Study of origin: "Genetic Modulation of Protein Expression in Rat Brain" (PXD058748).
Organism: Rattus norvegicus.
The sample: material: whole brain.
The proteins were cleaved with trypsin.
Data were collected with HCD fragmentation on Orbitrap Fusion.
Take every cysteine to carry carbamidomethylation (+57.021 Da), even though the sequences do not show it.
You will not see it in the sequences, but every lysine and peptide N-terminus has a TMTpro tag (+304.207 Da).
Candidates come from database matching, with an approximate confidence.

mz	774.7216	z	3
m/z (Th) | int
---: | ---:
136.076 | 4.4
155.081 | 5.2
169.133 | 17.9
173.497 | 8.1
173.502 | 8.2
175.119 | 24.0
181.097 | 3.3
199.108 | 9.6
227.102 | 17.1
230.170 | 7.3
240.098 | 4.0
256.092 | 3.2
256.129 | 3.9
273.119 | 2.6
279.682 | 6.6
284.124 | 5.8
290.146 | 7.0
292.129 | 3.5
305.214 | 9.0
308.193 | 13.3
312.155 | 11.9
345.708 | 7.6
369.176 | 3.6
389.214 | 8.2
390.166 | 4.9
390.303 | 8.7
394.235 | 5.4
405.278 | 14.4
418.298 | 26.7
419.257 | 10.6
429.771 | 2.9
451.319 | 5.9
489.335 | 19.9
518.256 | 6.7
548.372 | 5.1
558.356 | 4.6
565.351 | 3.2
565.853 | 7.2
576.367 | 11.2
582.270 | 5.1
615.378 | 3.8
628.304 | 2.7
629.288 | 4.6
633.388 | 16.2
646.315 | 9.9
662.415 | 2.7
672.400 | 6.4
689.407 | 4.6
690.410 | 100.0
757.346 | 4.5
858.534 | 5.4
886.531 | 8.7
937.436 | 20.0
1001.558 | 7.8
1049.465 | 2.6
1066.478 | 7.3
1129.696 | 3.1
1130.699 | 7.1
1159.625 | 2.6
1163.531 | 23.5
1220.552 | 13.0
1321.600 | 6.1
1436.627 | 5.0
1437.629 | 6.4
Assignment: LASGGPVDTGPEYQQEVDR (confidence 99%)
Mods: only the fixed ones; Calculated mass: 2321.1460 Da; Backbone bonds with an ion: 16 of 18; Observed mass: 2321.143 Da; Stretches of unproven order: P6-V7, Y13-Q14
Marked peaks:
- immonium Y, 136.076
- int(GP), 155.081
- y1, 175.119
- int(PE-28), 199.108
- int(PE), 227.102
- int(TGP), 256.129
- y2-17, 273.119
- int(GPE), 284.124
- y2, 290.146
- int(YQ), 292.129
- intact tag, 305.214
- int(PVD), 312.155
- int(GPVD), 369.176
- y3, 389.214
- int(PEY), 390.166
- a1, 390.303
- b1, 418.298
- b2, 489.335
- y4, 518.256
- a3, 548.372
- b3-18, 558.356
- b3, 576.367
- y9^2, 582.270
- b4-18, 615.378
- y5-18, 628.304
- y5-17, 629.288
- b4, 633.388
- y5, 646.315
- a5, 662.415
- b5-18, 672.400
- b5, 690.410
- y6-17, 757.346
- a7, 858.534
- b7, 886.531
- y7, 937.436
- b8, 1001.558
- y8, 1066.478
- b10, 1159.625
- y9, 1163.531
- y10, 1220.552
- y11, 1321.600
- y12, 1436.627
- y12 iso1, 1437.629